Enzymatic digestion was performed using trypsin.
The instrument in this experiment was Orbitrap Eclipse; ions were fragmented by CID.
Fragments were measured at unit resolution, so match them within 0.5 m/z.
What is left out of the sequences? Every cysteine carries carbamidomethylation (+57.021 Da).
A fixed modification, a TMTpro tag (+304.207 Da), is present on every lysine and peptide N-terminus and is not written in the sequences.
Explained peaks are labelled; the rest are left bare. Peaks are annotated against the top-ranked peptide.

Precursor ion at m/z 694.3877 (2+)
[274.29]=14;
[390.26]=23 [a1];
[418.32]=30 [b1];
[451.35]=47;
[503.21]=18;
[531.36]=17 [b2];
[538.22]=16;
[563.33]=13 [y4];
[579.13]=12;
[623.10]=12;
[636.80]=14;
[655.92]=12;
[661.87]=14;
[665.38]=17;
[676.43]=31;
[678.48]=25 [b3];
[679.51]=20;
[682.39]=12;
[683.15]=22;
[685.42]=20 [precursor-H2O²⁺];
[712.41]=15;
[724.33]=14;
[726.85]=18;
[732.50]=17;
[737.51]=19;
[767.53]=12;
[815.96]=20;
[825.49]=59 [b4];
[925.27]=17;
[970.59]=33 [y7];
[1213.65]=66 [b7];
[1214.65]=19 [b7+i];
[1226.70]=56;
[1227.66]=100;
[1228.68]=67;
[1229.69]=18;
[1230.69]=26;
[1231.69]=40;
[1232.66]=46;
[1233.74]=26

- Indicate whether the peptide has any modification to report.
  Negative.

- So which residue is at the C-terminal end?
  R (arginine).

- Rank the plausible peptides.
  LLFFWSDR 95%

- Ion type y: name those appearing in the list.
  y4 and y7.

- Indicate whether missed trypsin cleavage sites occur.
  None.

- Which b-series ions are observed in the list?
  b1, b2, b3, b4 and b7.